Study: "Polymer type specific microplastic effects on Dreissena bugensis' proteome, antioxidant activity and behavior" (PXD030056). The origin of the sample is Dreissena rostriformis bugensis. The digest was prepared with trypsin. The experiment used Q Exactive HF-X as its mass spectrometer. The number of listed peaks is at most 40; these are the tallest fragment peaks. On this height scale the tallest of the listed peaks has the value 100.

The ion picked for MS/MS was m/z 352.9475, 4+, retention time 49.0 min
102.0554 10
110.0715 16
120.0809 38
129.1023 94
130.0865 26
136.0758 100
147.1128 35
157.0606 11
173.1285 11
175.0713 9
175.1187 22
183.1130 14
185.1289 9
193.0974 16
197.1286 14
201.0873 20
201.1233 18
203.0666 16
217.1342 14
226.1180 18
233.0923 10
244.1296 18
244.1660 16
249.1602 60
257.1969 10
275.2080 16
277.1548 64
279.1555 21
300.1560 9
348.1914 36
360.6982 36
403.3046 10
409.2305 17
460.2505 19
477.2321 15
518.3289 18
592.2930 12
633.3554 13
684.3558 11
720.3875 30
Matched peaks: 136.08 -> Imm-Y; 129.10 -> y1-H2O; 277.15 -> b2; 249.16 -> a2; 360.70 -> y6++; 348.19 -> b3; 147.11 -> y1; 720.39 -> y6; 130.09 -> y1-NH3; 201.09 -> internal AE; 244.13 -> internal DK; 518.33 -> y4; 201.12 -> internal LS; 275.21 -> y2; 203.07 -> internal SD; 477.23 -> b4; 183.11 -> internal LS-H2O; 633.36 -> y5; 173.13 -> internal LS-CO; 257.20 -> y2-H2O; 102.06 -> Imm-E; 403.30 -> y3; 185.13 -> internal LA; 175.07 -> internal SD-CO; 300.16 -> internal AEV
Peptide matches:
- YLAEVLSDDKKK	near certain, 99%
Molecular formula: C63H105N15O21
Theoretical neutral mass: 1407.7609 Da
Mass error: -0.0 ppm
Matched intensity: 73%
Backbone bonds with an ion: 9 of 11
Precursor neutral mass: 1407.761 Da
Order taken from the database: Y1-L2, V5-L6